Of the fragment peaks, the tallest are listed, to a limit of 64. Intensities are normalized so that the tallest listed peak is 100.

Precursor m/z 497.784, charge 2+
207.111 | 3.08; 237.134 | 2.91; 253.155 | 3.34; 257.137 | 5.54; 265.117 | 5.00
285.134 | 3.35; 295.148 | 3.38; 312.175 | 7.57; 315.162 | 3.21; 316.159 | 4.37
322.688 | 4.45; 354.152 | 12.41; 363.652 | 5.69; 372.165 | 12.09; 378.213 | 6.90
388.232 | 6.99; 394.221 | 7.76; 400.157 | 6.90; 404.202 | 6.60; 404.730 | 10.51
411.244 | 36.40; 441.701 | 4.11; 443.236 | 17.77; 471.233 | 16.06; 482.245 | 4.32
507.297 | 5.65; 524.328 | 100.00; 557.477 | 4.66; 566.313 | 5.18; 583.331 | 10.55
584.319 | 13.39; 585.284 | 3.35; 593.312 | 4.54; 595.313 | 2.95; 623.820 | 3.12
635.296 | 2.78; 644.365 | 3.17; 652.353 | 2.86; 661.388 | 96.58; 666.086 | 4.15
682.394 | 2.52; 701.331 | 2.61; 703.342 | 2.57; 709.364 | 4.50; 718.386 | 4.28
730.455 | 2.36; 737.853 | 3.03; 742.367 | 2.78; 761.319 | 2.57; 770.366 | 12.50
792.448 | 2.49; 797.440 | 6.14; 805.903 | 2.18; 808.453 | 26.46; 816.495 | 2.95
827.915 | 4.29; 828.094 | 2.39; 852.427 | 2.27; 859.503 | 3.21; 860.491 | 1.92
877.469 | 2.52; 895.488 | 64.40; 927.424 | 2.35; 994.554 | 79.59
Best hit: VSFHLVHR
Estimated probability: 0.99
PTMs: none
Monoisotopic mass: 993.5508 Da
Share of listed intensity explained: 75%
Bonds covered: 6 of 7
Protein: Protein LTV1 homolog (Ltv1, Q6NSQ7)
Neutral mass: 993.553 Da
Termini: one end was not made by the enzyme
Order not shown by the fragments: H7-R8
Fragment ions:
int VH	237.13
int FH-CO	257.14
int FH	285.13
y2-NH3+	295.15
y2+	312.18
int SFH-H2O	354.15
int SFH	372.17
y3-NH3+	394.22
y6++	404.73
y3+	411.24
a4+	443.24
b4+	471.23
y4-NH3+	507.30
y4+	524.33
b5+	584.32
y5-NH3+	644.37
y5+	661.39
y6+	808.45
y7-H2O+	877.47
y7+	895.49
precursor+	994.55

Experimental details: Derived from Mus musculus. Sample details: treatment: proximity-dependent biotinylation of Lima1 interactors; extract: anti-biotin antibody enrichment of biotinylated peptides. Protease: trypsin. Spectrometer: timsTOF Pro. Peaks come from MaxQuant's processed lists, in which most multiply charged fragments are given as 1+.